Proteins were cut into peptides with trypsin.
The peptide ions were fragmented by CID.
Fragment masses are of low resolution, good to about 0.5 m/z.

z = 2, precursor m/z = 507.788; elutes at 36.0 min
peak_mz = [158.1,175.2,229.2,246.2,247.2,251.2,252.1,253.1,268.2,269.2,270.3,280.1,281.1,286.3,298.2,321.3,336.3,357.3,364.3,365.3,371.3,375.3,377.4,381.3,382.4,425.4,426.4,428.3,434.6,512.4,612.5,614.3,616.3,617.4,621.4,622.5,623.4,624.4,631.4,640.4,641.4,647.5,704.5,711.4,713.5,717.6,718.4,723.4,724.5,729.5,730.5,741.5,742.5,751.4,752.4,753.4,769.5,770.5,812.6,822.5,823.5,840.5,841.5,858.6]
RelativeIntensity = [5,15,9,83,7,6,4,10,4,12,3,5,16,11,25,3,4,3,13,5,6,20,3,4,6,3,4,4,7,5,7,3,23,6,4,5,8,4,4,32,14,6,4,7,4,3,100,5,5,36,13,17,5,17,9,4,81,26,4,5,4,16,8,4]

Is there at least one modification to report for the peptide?
Modifications to report: none.

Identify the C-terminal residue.
The residue is arginine (R).

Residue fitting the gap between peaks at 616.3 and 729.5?
Here the gap is 113.2, a match for leucine or isoleucine (L/I) with its residue mass of 113.1.

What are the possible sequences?
ERLIQEAR
Probability: 99%
Other candidates: none found

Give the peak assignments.
175.2  y_1 +R
246.2  y_2 +A
375.3  y_3 +E
616.3  y_5 +IQ
729.5  y_6 +L
286.3  b_2 +ER
512.4  b_4 +LI
640.4  b_5 +Q
769.5  b_6 +E
840.5  b_7 +A
158.1  y_1-17
229.2  y_2-17
357.3  y_3-18
711.4  y_6-18
268.2  b_2-18
269.2  b_2-17
381.3  b_3-18
382.4  b_3-17
622.5  b_5-18
623.4  b_5-17
751.4  b_6-18
822.5  b_7-18
371.3  a_3
612.5  a_5
741.5  a_6
617.4  y_5 13C
624.4  b_5-17 13C
641.4  b_5 13C
730.5  y_6 13C
770.5  b_6 13C
841.5  b_7 13C

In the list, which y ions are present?
y1, y2, y3, y5 and y6.

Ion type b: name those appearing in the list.
b2, b4, b5, b6 and b7.

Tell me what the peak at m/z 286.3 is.
That's b_2 at m/z 286.3, in other words the first 2 residues (ER), charge 1+.